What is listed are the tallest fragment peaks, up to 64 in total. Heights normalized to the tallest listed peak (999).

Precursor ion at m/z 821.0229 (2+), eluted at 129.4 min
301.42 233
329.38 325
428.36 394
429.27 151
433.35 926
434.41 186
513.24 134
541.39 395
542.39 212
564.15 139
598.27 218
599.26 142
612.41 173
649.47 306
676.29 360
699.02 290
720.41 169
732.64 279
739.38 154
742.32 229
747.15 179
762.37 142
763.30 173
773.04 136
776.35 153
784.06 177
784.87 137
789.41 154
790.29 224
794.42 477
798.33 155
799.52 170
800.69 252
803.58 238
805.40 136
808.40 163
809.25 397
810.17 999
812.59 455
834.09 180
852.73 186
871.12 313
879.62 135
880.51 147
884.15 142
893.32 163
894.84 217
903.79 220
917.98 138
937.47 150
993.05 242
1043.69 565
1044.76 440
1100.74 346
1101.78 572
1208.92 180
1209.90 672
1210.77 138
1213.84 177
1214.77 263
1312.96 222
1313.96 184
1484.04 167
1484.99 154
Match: [+229.1629]-VVLGPLALTDGK[+229.1629] (0.99)
Mods: a TMT 6/10/11-plex tag on the N-terminus and a TMT 6/10/11-plex tag on K12 | Molecular formula: C70[13C]8H135N15[15N]2O20 | Calculated monoisotopic mass: 1640.0278 Da | Error: +2.1 ppm | Protein match: Uncharacterized protein (PAPYR_1802, A0ABQ8US66) | Residues: 9703-9714 | Taxon: Paratrimastix pyriformis | Measured neutral mass: 1640.031 Da
Peaks accounted for:
301.42 233 a1
329.38 325 b1
428.36 394 b2
429.27 151 b2 iso1
433.35 926 y2
434.41 186 y2 iso1
513.24 134 unassigned
541.39 395 b3
542.39 212 unassigned
564.15 139 unassigned
598.27 218 unassigned
599.26 142 unassigned
612.41 173 unassigned
649.47 306 y4
676.29 360 unassigned
699.02 290 unassigned
720.41 169 unassigned
732.64 279 unassigned
739.38 154 unassigned
742.32 229 unassigned
747.15 179 unassigned
762.37 142 unassigned
763.30 173 unassigned
773.04 136 unassigned
776.35 153 unassigned
784.06 177 unassigned
784.87 137 unassigned
789.41 154 unassigned
790.29 224 unassigned
794.42 477 unassigned
798.33 155 unassigned
799.52 170 unassigned
800.69 252 unassigned
803.58 238 unassigned
805.40 136 unassigned
808.40 163 unassigned
809.25 397 unassigned
810.17 999 unassigned
812.59 455 unassigned
834.09 180 unassigned
852.73 186 unassigned
871.12 313 unassigned
879.62 135 b7
880.51 147 unassigned
884.15 142 unassigned
893.32 163 unassigned
894.84 217 unassigned
903.79 220 unassigned
917.98 138 unassigned
937.47 150 unassigned
993.05 242 unassigned
1043.69 565 y8
1044.76 440 y8 iso1
1100.74 346 y9
1101.78 572 unassigned
1208.92 180 b10
1209.90 672 unassigned
1210.77 138 unassigned
1213.84 177 y10
1214.77 263 unassigned
1312.96 222 y11
1313.96 184 y11 iso1
1484.04 167 unassigned
1484.99 154 unassigned

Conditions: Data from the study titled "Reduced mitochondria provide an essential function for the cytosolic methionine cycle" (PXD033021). Source species: Paratrimastix pyriformis. Sample conditions: material: cells; tmt channels: differential centrifugation subcellular fractions (LOPIT). Digestion enzyme: trypsin. Recorded with CID fragmentation (instrument: Orbitrap Fusion). The fragment scans are low resolution (about ±0.5 m/z).